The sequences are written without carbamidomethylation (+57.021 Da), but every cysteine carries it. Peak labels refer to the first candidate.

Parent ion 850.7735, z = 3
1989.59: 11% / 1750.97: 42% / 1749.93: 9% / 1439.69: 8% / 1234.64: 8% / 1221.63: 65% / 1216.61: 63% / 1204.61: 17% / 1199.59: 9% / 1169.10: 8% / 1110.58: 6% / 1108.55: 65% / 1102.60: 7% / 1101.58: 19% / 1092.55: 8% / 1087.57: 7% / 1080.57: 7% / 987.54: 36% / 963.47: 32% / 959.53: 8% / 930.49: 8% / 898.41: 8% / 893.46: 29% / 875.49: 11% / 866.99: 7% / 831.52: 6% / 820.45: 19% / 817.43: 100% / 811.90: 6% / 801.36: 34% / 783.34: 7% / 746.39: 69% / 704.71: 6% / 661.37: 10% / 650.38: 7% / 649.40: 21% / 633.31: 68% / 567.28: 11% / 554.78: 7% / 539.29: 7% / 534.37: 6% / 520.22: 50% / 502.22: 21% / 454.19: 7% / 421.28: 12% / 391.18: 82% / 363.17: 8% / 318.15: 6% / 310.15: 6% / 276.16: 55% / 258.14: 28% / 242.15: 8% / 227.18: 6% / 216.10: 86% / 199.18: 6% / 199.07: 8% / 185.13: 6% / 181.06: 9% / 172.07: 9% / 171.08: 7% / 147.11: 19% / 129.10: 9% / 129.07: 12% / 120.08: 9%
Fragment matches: imm. F 120.08, y1-H2O 129.10, y1 147.11, int(NG) 172.07, int(LA) 185.13, b2-NH3 199.07, int(IL-CO) 199.18, b2 216.10, int(IL) 227.18, int(GLA) 242.15, y2-H2O 258.14, y2 276.16, int(ATH) 310.15, b3 363.17, y3 391.18, int(PPIL) 421.28, y4-H2O 502.22, y4 520.22, int(PPILI) 534.37, b10²⁺ 554.78, y5 633.31, int(PPILID) 649.40, y6 746.39, b7-H2O 783.34, b7 801.36, y7 817.43, y16²⁺ 875.49, b8 898.41, y9 987.54, b20²⁺ 1080.57, y10 1101.58, b10 1108.55, y11-NH3 1199.59, b11-NH3 1204.61, y11 1216.61, b11 1221.63
Possible sequences:
  TNFEATHPPILIDNGLAILEN(deam)EK, probability 99%
Modified residues: deamidation on N21 | Monoisotopic mass: 2549.3013 Da | Mass error: -1.0 ppm | Backbone bonds with an ion: 16 of 22 | Observed mass: 2549.299 Da | Residues whose order the peaks leave open: T1-N2, E4-H7, P9-I10, G15-L16

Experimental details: Species listed for the study: Spodoptera frugiperda and Trichoplusia ni. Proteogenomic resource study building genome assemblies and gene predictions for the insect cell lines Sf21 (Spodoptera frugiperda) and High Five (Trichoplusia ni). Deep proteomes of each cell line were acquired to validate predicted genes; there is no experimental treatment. The protease used was trypsin. Peaks come from MaxQuant's processed lists, in which most multiply charged fragments are given as 1+.